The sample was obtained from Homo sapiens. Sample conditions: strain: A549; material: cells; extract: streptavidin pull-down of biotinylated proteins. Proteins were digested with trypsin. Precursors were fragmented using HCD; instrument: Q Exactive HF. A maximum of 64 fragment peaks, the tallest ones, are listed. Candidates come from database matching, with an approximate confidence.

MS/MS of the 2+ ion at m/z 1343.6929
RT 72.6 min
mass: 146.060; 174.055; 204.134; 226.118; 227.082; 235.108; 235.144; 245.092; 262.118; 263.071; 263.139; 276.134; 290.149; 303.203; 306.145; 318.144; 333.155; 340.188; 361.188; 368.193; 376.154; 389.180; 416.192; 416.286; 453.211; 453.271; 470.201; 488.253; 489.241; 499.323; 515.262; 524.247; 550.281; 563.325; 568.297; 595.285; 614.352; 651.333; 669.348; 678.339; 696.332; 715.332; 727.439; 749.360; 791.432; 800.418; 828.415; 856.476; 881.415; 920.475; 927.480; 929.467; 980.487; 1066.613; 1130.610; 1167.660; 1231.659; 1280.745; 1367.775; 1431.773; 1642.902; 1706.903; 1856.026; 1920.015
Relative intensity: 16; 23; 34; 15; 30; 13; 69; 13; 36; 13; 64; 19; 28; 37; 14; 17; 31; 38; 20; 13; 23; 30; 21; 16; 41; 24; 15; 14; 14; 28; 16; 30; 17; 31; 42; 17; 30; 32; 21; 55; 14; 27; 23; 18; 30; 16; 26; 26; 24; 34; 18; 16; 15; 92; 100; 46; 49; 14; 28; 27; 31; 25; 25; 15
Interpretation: YVW(+3.99)AATAGGVFQSITPIEIDM(+15.99)IVGK
Reliability: 90%
Other candidates: none close
Modified residues: oxidation to kynurenine on W3 and oxidation on M21
Elemental formula: C123H192N28O37S
Precursor mass error: -0.4 ppm
Backbone bonds with an ion: 17 of 24
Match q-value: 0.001
From protein: Profilin-2 (PFN2, P35080)
Position in protein: 30-54
Precursor neutral mass: 2685.371 Da
Fragment annotation: 1130.610: y10, 1066.613: y10-CH4SO, 235.144: a2, 263.139: b2, 1231.659: y11, 1167.660: y11-CH4SO, 568.297: int(PIEID), 453.211: b3, 340.188: int(PIE), 303.203: y3, 262.118: int(W(+3.99)A), 204.134: y2, 920.475: y8, 1642.902: y15-CH4SO, 333.155: int(W(+3.99)AA), 563.325: y5, 524.247: b4, 791.432: y7, 614.352: y6-CH4SO, 1367.775: y13-CH4SO, 499.323: y5-CH4SO, 290.149: int(VW(+3.99)), 715.332: int(PIEIDM(+15.99)), 1431.773: y13, 856.476: y8-CH4SO, 1706.903: y15, 1856.026: y18-CH4SO, 881.415: b9, 453.271: int(PIEI), 727.439: y7-CH4SO, 376.154: int(IDM(+15.99)), 361.188: int(VW(+3.99)A), 276.134: int(FQ), 749.360: b7-H2O, 595.285: b5, 416.286: y4, 980.487: b10, 1920.015: y18, 696.332: b6, 1280.745: y12-CH4SO, 263.071: int(DM(+15.99))